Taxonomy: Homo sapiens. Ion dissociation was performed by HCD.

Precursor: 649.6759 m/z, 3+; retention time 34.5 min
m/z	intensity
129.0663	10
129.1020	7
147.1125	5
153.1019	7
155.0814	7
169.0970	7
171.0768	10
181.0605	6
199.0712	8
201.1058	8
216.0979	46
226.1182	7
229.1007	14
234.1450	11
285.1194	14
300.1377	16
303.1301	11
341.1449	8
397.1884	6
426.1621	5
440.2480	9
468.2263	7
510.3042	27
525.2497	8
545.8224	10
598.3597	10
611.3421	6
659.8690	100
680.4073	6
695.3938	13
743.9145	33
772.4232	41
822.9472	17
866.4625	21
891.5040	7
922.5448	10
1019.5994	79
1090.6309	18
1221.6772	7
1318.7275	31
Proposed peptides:
- TNSTGPAPMAPPRAPGPLSK (near certain)
Theoretical neutral mass: 1946.0044 Da
Mass error: +0.8 ppm
Intensity explained: 89%
Source protein: Transcription intermediary factor 1-beta (TRIM28, Q13263)
Organism: Homo sapiens
Stretches of unproven order: T1-N2, P12-A14, P15-L18
Marked peaks:
129.0663	10	n/a
129.1020	7	y1-18
147.1125	5	y1
153.1019	7	n/a
155.0814	7	internal GP
169.0970	7	internal PA
171.0768	10	n/a
181.0605	6	n/a
199.0712	8	b2-17
201.1058	8	internal PM-28
216.0979	46	b2
226.1182	7	internal GPA
229.1007	14	internal PM
234.1450	11	y2
285.1194	14	b3-18
300.1377	16	internal APM
303.1301	11	b3
341.1449	8	n/a
397.1884	6	internal PAPM
426.1621	5	n/a
440.2480	9	n/a
468.2263	7	internal PAPMA
510.3042	27	y10^2
525.2497	8	n/a
545.8224	10	y11^2
598.3597	10	y6
611.3421	6	y12^2
659.8690	100	y13^2
680.4073	6	n/a
695.3938	13	y14^2
743.9145	33	y15^2
772.4232	41	y16^2
822.9472	17	y17^2
866.4625	21	y18^2
891.5040	7	n/a
922.5448	10	y9
1019.5994	79	y10
1090.6309	18	y11
1221.6772	7	y12
1318.7275	31	y13